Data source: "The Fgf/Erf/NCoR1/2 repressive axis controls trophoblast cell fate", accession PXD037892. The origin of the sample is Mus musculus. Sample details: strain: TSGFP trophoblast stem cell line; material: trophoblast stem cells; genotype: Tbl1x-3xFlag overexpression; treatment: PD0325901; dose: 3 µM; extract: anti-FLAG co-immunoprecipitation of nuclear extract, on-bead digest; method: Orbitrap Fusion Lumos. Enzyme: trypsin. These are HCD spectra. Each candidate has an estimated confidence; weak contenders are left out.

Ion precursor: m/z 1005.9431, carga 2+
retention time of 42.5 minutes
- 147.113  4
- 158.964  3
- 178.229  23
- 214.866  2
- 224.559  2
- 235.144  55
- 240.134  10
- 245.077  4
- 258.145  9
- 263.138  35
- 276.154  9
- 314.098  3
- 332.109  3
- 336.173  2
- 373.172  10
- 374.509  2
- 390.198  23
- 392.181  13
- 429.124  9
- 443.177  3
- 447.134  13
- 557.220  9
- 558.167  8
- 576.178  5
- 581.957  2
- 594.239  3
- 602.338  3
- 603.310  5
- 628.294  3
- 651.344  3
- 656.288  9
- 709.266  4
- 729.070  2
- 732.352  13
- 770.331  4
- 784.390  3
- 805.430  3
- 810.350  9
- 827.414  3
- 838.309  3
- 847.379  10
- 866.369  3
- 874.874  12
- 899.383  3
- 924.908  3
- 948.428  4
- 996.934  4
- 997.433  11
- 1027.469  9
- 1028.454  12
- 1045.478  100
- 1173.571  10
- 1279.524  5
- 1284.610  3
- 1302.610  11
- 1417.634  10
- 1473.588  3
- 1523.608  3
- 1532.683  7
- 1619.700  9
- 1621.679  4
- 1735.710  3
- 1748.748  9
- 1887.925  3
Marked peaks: y1 147.113 | y2 276.154 | y3 390.198 | y5 603.310 | y6 732.352 | y7 847.379 | y8 948.428 | y9 1045.478 | y10 1173.571 | y11 1302.610 | y12 1417.634 | y14 1619.700 | y14^2 810.350 | y15 1748.748 | y15^2 874.874 | b2 263.138 | b3 392.181 | b5 594.239 | b6 709.266 | b7 838.309 | b11 1279.524 | b14 1621.679 | b15 1735.710 | y2-H2O 258.145 | y3-NH3 373.172 | y9-H2O 1027.469 | y9-NH3 1028.454 | y11-H2O 1284.610 | y15-NH3^2 866.369 | a2 235.144 | precursor-H2O^2 996.934 | precursor-NH3^2 997.433 | internal DE 245.077 | internal ESD-H2O 314.098 | internal ESD 332.109 | internal PTDE 443.177 | internal ESDD 447.134 | internal PTDEN 557.220 | internal PTDENV 656.288
Suggested sequence: YVESDDEKPTDENVNEK
Probability correct: 99%
Formula: C83H127N21O37; Calculated monoisotopic mass: 2009.8702 Da; Matched intensity: 80%; Protein: Transcriptional regulator ATRX (Atrx, Q61687); Organism: Mus musculus; Neutral mass: 2009.872 Da; Order not shown by the fragments: Y1-V2, S4-D5, N13-V14